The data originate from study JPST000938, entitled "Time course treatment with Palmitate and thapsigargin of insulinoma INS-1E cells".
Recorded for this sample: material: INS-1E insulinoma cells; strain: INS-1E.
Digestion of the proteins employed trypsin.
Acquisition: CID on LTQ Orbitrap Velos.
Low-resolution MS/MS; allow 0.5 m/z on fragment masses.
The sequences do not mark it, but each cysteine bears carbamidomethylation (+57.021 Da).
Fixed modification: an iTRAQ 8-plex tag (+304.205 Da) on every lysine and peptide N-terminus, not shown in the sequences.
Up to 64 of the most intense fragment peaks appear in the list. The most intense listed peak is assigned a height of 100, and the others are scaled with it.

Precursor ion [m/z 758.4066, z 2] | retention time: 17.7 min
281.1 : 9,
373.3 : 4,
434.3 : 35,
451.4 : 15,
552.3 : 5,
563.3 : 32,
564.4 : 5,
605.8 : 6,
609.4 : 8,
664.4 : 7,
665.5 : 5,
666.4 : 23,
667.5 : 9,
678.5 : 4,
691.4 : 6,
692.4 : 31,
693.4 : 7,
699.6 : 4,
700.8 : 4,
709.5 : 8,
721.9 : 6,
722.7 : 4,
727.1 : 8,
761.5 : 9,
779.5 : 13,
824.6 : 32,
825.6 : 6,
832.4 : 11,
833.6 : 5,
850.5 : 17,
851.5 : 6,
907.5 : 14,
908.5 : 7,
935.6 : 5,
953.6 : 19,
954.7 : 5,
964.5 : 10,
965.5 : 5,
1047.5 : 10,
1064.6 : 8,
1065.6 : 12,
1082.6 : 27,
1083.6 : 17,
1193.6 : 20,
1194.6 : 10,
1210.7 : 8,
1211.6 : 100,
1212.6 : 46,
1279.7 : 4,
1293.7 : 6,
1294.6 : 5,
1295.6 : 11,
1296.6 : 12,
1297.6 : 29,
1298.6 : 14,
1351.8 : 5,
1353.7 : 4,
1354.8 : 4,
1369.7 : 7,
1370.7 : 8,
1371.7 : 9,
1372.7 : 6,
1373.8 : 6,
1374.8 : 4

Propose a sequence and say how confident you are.
EEESAGGTK - 99%

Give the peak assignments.
b1 at 434.3 | y1 at 451.4 | y2 at 552.3 | b2 at 563.3 | b2 M+1 at 564.4 | y3 at 609.4 | a3 at 664.4 | y4 at 666.4 | y4 M+1 at 667.5 | b3 at 692.4 | b3 M+1 at 693.4 | b4-H2O at 761.5 | b4 at 779.5 | y6 at 824.6 | y6 M+1 at 825.6 | b5-H2O at 832.4 | b5-H2O M+1 at 833.6 | b5 at 850.5 | b5 M+1 at 851.5 | b6 at 907.5 | b6 M+1 at 908.5 | y7-H2O at 935.6 | y7 at 953.6 | y7 M+1 at 954.7 | b7 at 964.5 | b7 M+1 at 965.5 | b8-H2O at 1047.5 | y8-H2O at 1064.6 | b8 at 1065.6 | y8 at 1082.6 | y8 M+1 at 1083.6

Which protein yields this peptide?
Charged multivesicular body protein 2A (Ube2m, A0A8I5ZYZ8, Rattus norvegicus), residues 199 to 207 (not unique: other genes encoding it, 1).

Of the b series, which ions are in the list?
b1, b2, b3, b4, b5, b6, b7 and b8.

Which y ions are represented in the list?
y1, y2, y3, y4, y6, y7 and y8.